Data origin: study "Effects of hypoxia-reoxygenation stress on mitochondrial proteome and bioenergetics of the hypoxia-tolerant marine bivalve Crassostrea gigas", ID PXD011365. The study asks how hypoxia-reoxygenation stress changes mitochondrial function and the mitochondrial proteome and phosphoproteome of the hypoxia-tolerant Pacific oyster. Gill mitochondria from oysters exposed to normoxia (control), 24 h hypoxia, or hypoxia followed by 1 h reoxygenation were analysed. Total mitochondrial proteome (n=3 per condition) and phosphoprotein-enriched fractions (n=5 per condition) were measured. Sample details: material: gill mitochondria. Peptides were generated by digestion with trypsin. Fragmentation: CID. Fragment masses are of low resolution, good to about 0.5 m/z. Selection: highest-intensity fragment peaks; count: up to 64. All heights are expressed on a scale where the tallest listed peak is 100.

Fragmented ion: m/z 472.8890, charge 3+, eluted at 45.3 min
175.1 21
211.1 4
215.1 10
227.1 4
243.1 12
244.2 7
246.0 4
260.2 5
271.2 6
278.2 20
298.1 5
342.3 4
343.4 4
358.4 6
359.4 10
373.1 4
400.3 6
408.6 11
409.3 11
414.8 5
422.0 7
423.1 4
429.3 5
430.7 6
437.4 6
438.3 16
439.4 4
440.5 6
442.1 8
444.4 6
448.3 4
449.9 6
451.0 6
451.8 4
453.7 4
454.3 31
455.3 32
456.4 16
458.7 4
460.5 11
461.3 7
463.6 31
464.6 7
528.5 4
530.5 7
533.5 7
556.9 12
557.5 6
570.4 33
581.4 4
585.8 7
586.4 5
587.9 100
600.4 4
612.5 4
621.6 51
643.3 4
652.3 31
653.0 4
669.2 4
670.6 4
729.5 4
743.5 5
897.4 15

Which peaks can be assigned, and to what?
587.9 -> y10++, 570.4 -> b10++, 652.3 -> y11++, 278.2 -> y2, 438.3 -> b8-H2O++, 243.1 -> b2, 409.3 -> y7++, 359.4 -> y6++, 215.1 -> a2, 530.5 -> y9++

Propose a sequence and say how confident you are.
IEDLEVHGMDMK
ID confidence: 0.99

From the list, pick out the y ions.
y2, y6, y7, y9, y10 and y11.

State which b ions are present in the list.
b2 and b10.

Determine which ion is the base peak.
At m/z 587.9: y10++, corresponding to the last 10 residues (DLEVHGMDMK), charge 2+.

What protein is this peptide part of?
UDP-glucose:glycoprotein glucosyltransferase 1 (A0A8W8IXA6), residues 829 to 840; number of other genes with the same peptide: 1.